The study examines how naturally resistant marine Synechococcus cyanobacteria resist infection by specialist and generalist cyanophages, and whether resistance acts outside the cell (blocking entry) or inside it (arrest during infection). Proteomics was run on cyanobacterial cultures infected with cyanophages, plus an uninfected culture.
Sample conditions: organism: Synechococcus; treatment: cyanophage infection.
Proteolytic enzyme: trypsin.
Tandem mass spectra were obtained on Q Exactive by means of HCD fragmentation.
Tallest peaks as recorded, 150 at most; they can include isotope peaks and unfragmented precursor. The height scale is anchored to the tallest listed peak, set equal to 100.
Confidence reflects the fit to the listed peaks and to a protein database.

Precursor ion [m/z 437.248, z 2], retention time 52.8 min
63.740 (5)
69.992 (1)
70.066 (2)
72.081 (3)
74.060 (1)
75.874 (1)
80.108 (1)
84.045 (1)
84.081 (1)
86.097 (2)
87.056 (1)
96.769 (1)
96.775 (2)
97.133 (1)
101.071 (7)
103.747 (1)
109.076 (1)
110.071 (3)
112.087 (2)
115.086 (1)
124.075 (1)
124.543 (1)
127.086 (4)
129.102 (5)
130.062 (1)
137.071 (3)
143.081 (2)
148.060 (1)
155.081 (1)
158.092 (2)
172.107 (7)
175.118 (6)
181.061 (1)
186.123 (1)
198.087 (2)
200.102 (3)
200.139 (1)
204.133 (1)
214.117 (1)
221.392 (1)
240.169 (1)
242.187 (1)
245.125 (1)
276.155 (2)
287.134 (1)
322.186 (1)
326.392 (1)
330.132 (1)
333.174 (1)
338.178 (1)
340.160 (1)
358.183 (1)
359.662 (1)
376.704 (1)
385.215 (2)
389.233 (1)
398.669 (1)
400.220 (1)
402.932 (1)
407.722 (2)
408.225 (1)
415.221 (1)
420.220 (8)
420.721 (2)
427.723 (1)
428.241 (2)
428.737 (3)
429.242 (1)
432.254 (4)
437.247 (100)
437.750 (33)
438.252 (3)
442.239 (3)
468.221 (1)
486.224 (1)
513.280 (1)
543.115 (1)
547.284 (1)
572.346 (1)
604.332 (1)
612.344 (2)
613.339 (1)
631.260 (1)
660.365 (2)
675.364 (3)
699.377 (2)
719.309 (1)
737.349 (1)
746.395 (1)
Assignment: [Carbamidomethyl]-RLDAVSR 80%
Observed mass: 872.481 Da
Fragment annotation: parent++ at 437.25 | parent++ M+1 at 437.75 | y1 at 175.12 | y4 at 432.25 | parent-NH3++ at 428.74 | b3 at 442.24 | parent++ M+2 at 438.25 | V immonium at 72.08 | parent-H2O++ at 428.24 | y1-NH3 at 158.09 | y6 at 660.37 | R-NH3 immonium at 112.09 | b5 at 612.34 | L/I immonium at 86.10 | b6 at 699.38 | b4 at 513.28 | y2-NH3 at 245.13 | y5 at 547.28 | parent-NH3++ M+1 at 429.24